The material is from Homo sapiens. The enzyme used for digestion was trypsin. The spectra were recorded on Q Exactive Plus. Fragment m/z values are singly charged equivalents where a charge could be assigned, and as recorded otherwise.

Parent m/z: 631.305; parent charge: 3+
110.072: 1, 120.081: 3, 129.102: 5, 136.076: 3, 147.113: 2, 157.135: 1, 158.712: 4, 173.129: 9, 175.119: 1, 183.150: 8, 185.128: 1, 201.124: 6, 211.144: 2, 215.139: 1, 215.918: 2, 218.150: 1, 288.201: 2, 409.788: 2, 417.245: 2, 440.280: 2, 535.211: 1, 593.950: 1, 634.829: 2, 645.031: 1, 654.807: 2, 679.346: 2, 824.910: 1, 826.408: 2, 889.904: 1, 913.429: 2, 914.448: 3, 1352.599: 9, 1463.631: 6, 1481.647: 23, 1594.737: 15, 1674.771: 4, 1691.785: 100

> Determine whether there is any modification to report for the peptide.
Yes. Mods: carbamidomethylation on C7.

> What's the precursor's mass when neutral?
Neutral mass = 3 × (m/z − 1.00728) = 1890.893 Da.

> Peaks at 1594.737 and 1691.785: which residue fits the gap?
The interval measures 97.048 and matches proline (P), residue mass 97.053.

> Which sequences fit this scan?
- LSPLEAC[Carbamidomethyl]AHSFFDELR, probability 0.99

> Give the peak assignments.
imm(H) at 110.072 | imm(F) at 120.081 | a2 at 173.129 | y1 at 175.119 | int. PL-CO at 183.150 | b2 at 201.124 | int. PL at 211.144 | y2 at 288.201 | y3 at 417.245 | y5 at 679.346 | y6 at 826.408 | y15 2+ at 889.904 | y7 at 913.429 | y11 at 1352.599 | y12-H2O at 1463.631 | y12 at 1481.647 | y13 at 1594.737 | y14-NH3 at 1674.771 | y14 at 1691.785

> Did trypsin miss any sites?
There are none.

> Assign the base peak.
Ion y14 is the peak at m/z 1691.785: the last 14 residues (PLEACAHSFFDELR), charge 1+.